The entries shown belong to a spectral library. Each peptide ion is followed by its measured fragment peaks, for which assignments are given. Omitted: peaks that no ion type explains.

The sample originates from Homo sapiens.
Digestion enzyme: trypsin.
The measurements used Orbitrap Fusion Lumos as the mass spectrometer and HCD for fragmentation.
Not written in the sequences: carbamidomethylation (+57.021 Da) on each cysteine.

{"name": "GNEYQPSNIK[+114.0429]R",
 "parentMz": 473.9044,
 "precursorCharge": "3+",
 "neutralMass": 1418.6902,
 "ions": [[136.075,530,"imm. Y"],[172.071,360,"b(2)"],[175.118,407,"y(1)"],[414.739,729,"y(6)(2+)"],[417.260,419,"y(2)"],[469.760,442,"y(7)-H2O(2+)"],[644.393,399,"y(4)"],[828.474,1000,"y(6)"]]}
Confidence: 0.99

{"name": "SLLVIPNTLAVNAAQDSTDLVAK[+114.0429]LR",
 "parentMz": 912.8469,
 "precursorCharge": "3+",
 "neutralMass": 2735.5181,
 "ions": [[173.129,233,"a(2)"],[185.164,86,"internal LV-CO"],[201.123,473,"b(2)"],[213.160,111,"internal LV"],[288.203,123,"y(2)"],[295.140,103,"internal PNT-H2O"],[313.150,120,"internal PNT"],[314.208,1000,"b(3)"],[326.246,97,"internal LLV"],[385.281,201,"a(4)"],[395.269,142,"b(4)-H2O"],[413.276,695,"b(4)"],[497.274,198,"internal PNTLA"],[596.343,145,"internal PNTLAV"],[601.380,247,"y(4)"],[813.526,138,"y(6)"],[1097.568,160,"y(20)-NH3(2+)"],[1106.090,936,"y(20)(2+)"],[1116.632,205,"y(9)"],[1162.644,153,"y(21)(2+)"],[1231.651,209,"y(10)"],[1359.730,286,"y(11)"],[1430.761,380,"y(12)"],[1501.799,210,"y(13)"],[1615.847,521,"y(14)"],[1714.911,210,"y(15)"],[1785.949,202,"y(16)"]]}
Confidence: 0.99

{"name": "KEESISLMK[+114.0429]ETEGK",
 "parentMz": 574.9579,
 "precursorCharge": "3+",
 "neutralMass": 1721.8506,
 "ions": [[147.112,180,"y(1)"],[204.133,500,"y(2)"],[315.167,214,"y(3)-H2O"],[333.179,226,"y(3)"],[434.227,257,"y(4)"],[468.730,217,"y(7)(2+)"],[563.268,760,"y(5)"],[656.325,363,"b(6)-H2O"],[674.335,624,"b(6)"],[787.422,541,"b(7)"],[805.405,1000,"y(6)"],[918.449,257,"b(8)"],[936.449,596,"y(7)"],[1136.545,216,"y(9)"]]}
Confidence: 0.99